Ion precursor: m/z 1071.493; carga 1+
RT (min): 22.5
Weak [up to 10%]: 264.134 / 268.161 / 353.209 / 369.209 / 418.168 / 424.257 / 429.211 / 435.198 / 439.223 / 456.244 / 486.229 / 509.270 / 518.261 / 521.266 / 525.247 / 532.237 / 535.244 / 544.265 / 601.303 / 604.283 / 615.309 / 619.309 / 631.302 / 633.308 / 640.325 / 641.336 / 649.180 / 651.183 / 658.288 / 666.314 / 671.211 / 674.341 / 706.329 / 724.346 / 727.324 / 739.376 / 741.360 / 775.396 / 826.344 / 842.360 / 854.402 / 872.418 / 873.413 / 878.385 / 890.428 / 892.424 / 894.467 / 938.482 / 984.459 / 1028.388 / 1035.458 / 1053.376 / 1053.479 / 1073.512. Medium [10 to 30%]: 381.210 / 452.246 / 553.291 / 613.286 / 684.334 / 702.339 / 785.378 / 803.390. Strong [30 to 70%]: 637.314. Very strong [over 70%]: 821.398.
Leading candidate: SYPSPVATSY
P(correct): 99%
Runners-up: nothing close
PTMs: none
Theoretical neutral mass: 1070.4920 Da
Share of listed intensity explained: 74%
Backbone bonds with an ion: 9 of 9
Source protein: Early growth response protein 1 (EGR1, P18146)
Residues: 441-450
Protein's organism: Homo sapiens
Order not shown by the fragments: none
Identified fragments:
637.314  y6
724.346  y7
821.398  y8
984.459  y9
532.237  b5
631.302  b6
702.339  b7
803.390  b8
890.428  b9
619.309  y6-H2O
706.329  y7-H2O
613.286  b6-H2O
684.334  b7-H2O
785.378  b8-H2O
872.418  b9-H2O
674.341  a7
775.396  a8
1053.479  parent-H2O
268.161  int PVA
369.209  int PVAT
381.210  int PSPV
452.246  int PSPVA
456.244  int PVATS
553.291  int PSPVAT

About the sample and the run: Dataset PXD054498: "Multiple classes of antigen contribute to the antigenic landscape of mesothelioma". The material is from Homo sapiens. Recorded for this sample: material: pleural effusion cells; clinical group: epithelioid malignant pleural mesothelioma; extract: HLA class I peptides (W6/32 immunoprecipitation). No protease was added before measurement. Source instrument: Bruker Daltonics timsTOF series.